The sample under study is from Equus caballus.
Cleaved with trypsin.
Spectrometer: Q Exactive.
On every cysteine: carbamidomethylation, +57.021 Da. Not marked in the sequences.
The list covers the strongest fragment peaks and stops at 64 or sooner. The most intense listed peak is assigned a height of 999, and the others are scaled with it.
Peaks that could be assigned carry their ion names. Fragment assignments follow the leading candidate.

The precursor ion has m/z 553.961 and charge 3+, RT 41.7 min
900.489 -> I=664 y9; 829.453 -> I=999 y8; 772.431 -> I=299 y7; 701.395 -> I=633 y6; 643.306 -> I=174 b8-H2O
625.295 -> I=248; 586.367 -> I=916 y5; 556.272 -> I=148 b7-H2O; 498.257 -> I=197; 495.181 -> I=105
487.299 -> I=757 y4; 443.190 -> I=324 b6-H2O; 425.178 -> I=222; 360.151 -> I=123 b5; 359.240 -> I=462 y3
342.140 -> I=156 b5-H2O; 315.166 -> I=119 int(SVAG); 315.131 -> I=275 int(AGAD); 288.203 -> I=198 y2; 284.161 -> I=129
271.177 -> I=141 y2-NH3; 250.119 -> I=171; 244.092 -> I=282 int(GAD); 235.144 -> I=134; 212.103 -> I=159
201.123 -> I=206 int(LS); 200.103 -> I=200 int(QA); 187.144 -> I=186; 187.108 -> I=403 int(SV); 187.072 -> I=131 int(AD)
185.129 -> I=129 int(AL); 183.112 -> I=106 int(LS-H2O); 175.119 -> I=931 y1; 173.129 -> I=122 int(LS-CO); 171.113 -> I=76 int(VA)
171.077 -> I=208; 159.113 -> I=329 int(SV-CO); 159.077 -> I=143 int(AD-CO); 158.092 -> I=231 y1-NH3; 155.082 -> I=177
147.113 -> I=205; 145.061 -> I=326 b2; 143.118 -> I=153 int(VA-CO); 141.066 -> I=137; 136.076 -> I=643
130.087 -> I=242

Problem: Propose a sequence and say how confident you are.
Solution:
* SGSGATLSVAGADVQALR	99%

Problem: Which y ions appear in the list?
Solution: y1, y2, y3, y4, y5, y6, y7, y8 and y9.

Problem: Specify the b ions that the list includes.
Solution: b2 and b5.

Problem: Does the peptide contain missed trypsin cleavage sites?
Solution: None were missed.